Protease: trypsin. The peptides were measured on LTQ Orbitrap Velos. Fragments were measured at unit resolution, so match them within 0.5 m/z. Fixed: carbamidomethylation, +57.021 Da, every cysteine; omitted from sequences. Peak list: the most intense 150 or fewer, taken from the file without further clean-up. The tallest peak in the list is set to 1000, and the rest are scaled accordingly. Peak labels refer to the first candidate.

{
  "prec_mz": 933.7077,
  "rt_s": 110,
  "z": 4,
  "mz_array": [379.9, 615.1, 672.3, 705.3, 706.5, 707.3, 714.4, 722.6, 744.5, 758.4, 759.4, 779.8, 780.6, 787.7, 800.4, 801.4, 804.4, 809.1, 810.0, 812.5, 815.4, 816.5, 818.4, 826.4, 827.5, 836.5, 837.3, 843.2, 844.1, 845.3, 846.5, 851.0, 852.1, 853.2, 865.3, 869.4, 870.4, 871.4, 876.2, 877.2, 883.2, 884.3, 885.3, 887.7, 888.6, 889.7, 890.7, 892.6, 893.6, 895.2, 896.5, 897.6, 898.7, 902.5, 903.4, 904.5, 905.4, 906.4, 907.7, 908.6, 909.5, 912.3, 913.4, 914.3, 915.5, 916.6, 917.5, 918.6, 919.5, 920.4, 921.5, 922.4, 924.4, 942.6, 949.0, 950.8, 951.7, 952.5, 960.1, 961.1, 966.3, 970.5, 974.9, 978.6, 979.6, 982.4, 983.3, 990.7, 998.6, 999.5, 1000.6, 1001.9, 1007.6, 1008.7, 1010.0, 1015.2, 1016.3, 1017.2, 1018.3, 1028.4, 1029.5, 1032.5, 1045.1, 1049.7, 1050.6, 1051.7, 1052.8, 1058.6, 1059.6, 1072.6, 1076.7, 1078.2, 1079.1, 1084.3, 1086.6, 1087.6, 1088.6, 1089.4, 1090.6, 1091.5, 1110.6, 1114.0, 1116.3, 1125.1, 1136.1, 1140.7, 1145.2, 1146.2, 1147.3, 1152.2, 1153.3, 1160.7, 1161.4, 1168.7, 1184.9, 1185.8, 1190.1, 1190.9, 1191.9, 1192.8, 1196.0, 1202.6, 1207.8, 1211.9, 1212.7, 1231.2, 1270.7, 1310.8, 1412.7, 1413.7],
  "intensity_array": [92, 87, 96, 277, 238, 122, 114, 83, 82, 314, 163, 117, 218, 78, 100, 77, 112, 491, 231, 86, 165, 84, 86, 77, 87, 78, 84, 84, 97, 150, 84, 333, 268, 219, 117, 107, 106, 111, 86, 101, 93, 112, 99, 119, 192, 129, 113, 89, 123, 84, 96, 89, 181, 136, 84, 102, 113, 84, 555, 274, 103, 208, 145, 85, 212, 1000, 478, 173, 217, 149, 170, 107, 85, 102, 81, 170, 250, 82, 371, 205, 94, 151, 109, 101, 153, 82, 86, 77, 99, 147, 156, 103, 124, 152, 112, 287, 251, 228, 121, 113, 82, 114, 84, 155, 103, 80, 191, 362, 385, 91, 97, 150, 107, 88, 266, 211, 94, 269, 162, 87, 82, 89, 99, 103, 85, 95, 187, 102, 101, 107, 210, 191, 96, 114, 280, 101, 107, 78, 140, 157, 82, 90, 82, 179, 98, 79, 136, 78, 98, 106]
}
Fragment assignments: 705.3 -> y5 | 804.4 -> y6 +V | 919.5 -> y7 +D | 1032.5 -> y8 +L | 1089.4 -> y9 +G | 1202.6 -> y10 +L | 1412.7 -> y12 +PI | 809.1 -> y14^2 +GF | 916.6 -> y17^2 +GAS | 960.1 -> y18^2 +S | 1145.2 -> y22^2 | 999.5 -> b10 | 1086.6 -> b11 +S | 851.0 -> b17^2 | 907.7 -> b18^2 +I | 979.6 -> b20^2 +SG | 1015.2 -> b21^2 +A | 1058.6 -> b22^2 +S | 1160.7 -> b24^2 +GF | 920.4 -> y7 iso1 | 1087.6 -> b11 iso1 | 1090.6 -> y9 iso1 | 1413.7 -> y12 iso1
Shortlist: {"LAVVSTANQDSPLM(ox)GEAISGASGFPILGLDVWEHAY": "85%", "LAVVSTANQDSP(ox)LMGEAISGASGFPILGLDVWEHAY": "15%"}
These differ only in where the modification sits.
Elemental formula: C167H255N41O54S; Calculated monoisotopic mass: 3730.8189 Da; Precursor error: -4.6 ppm; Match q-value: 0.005; Precursor neutral mass: 3730.802 Da; Stretches of unproven order: L1-D10, P12-M14, G15-A17, G23-F24, P25-I26, W32-Y36